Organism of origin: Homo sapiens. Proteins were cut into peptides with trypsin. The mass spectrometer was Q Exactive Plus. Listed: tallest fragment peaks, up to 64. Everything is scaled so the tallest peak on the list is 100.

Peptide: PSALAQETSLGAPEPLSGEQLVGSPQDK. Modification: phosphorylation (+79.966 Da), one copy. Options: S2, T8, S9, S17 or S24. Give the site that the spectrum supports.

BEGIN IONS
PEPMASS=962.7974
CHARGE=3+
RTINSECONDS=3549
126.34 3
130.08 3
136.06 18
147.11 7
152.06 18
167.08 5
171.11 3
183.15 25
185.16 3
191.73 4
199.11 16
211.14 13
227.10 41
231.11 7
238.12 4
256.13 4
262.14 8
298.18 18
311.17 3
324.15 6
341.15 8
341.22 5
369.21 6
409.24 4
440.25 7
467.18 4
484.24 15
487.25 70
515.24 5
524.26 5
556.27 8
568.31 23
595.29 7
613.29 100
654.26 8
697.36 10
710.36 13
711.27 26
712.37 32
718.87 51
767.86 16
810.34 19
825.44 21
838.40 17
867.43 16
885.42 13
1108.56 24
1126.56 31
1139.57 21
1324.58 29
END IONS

Agreement with y5 at 654.26, y6 at 711.27 and y7 at 810.34 is found for S24 but not for S17. ion(s): y6 at 711.27, b12 at 1126.56 and y12 at 1324.58 | fits: S24 | does not fit: S9. When tested against y6 at 711.27, b12 at 1126.56 and y12 at 1324.58, the placement at S24 holds and the placement at T8 does not. The peptide is PSALAQETSLGAPEPLSGEQLVGS[Phospho]PQDK, with the modification on S24.

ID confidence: high, 99%
Assigned peaks: 147.11 = y1; 262.14 = y2; 487.25 = y4; 654.26 = y5; 711.27 = y6; 810.34 = y7; 1324.58 = y12; 767.86 = y14++; 256.13 = b3; 369.21 = b4; 440.25 = b5; 568.31 = b6; 697.36 = b7; 885.42 = b9; 1126.56 = b12; 130.08 = y1-NH3; 556.27 = y5-H3PO4; 613.29 = y6-H3PO4; 712.37 = y7-H3PO4; 825.44 = y8-H3PO4; 1139.57 = y11-H3PO4; 718.87 = y14-H3PO4++; 167.08 = b2-H2O; 238.12 = b3-H2O; 867.43 = b9-H2O; 1108.56 = b12-H2O; 341.22 = a4; 171.11 = int(LG); 183.15 = int(PL-CO); 199.11 = int(PE-CO); 211.14 = int(PL); 227.10 = int(PE); 298.18 = int(PLS); 324.15 = int(PEP); 341.15 = int(PQD); 484.24 = int(PLSGE)